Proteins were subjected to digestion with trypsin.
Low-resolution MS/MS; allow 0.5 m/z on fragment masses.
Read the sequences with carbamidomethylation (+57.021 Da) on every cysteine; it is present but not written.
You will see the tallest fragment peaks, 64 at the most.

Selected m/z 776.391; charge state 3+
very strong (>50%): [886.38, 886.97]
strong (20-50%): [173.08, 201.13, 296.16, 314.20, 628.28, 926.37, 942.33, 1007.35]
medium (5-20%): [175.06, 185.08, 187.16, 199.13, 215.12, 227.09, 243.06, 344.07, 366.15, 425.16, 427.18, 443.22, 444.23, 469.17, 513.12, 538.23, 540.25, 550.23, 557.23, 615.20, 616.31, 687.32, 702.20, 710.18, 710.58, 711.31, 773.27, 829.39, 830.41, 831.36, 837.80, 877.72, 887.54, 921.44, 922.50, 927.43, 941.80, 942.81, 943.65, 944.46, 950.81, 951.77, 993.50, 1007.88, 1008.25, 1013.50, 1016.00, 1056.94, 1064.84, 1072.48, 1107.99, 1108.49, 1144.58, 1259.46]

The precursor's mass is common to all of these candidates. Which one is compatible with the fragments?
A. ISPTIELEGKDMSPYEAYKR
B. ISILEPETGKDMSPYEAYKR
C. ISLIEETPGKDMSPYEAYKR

B

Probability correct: 0.99
Annotation: y15(2+) 886.38 | b3-H2O 296.16 | b2 201.13 | a2 173.08 | y7 926.37 | b3 314.20 | b15(2+) 831.36 | y8 1013.50 | y1 175.06 | y9 1144.58 | b4 427.18 | y10 1259.46 | y7+i 927.43 | y19(2+) 1107.99 | y13(2+) 773.27 | y6 829.39 | y14(2+) 837.80